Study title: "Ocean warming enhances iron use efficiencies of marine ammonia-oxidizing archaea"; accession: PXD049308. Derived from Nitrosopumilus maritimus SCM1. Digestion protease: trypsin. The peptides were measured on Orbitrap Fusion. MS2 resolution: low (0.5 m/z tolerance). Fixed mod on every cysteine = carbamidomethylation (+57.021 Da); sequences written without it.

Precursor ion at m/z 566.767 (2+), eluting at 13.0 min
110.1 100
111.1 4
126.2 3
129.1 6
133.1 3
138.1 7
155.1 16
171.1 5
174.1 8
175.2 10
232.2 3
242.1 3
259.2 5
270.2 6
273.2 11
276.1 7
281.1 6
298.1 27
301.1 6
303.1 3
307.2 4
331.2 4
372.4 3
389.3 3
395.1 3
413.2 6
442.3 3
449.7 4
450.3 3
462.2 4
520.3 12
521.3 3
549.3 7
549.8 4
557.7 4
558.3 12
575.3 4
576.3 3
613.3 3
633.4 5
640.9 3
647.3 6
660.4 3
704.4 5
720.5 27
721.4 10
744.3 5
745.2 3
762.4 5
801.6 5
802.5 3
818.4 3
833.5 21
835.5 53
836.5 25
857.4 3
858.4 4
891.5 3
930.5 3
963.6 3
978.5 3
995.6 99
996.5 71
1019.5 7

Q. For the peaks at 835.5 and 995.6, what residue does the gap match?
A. The residue mass of cysteine (C) with carbamidomethylation is 160.0, which matches the gap of 160.1.

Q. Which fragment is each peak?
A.
995.6 y8
996.5 y8 M+1
835.5 y7
720.5 y6
298.1 b2
836.5 y7 M+1
520.3 y4
175.2 y1
721.4 y6 M+1
276.1 y2
413.2 b3
270.2 a2
744.3 b6
259.2 y2-17
633.4 y5
818.4 y7-17
930.5 a8
857.4 b7
745.2 b6 M+1
395.1 b3-18
613.3 b5
978.5 y8-17
389.3 y3
521.3 y4 M+1

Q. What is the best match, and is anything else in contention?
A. HCDSLMLTR [confident, 99%]

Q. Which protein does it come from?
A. Fructose-bisphosphate aldolase (Nmar_1078, A9A4J6), residues 50 to 58.

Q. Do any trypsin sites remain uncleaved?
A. Zero missed sites.

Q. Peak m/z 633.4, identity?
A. m/z 633.4 represents y5, namely the last 5 residues (LMLTR), charge 1+.

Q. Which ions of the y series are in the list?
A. y1, y2, y3, y4, y5, y6, y7 and y8.